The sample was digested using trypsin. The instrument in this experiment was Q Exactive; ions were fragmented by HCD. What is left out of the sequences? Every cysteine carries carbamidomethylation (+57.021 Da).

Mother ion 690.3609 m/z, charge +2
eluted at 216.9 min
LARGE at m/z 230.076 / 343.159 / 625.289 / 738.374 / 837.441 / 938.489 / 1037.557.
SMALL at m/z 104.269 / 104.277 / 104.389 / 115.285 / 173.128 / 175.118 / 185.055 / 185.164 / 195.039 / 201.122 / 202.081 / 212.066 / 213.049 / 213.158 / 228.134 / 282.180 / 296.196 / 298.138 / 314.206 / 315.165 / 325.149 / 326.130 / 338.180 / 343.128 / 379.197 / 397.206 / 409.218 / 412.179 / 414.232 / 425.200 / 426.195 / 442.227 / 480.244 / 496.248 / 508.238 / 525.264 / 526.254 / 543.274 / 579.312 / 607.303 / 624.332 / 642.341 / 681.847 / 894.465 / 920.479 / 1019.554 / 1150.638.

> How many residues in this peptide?
It has 12 residues.

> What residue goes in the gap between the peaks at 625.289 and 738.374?
The difference is 113.085, which corresponds to leucine or isoleucine (L/I), residue mass 113.084.

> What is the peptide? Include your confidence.
DNLVTVIESAYR
Confidence: very strong, 99%

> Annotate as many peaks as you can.
175.118 y1, 338.180 y2, 409.218 y3, 496.248 y4, 625.289 y5, 738.374 y6, 837.441 y7, 938.489 y8, 1037.557 y9, 1150.638 y10, 230.076 b2, 343.159 b3, 442.227 b4, 543.274 b5, 642.341 b6, 920.479 y8-H2O, 1019.554 y9-H2O, 212.066 b2-H2O, 213.049 b2-NH3, 325.149 b3-H2O, 326.130 b3-NH3, 425.200 b4-NH3, 525.264 b5-H2O, 624.332 b6-H2O, 202.081 a2, 315.165 a3, 414.232 a4, 681.847 p-NH3²⁺, 173.128 internal-VT-CO, 185.164 internal-LV-CO, 201.122 internal-VT, 213.158 internal-LV, 228.134 internal-NL, 296.196 internal-LVT-H2O, 314.206 internal-LVT

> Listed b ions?
b2, b3, b4, b5 and b6.

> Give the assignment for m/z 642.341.
The peak at m/z 642.341 comes from b6, that is, the first 6 residues (DNLVTV), charge 1+.

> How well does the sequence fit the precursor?
Computed m/z 690.3619, giving -1.4 ppm error.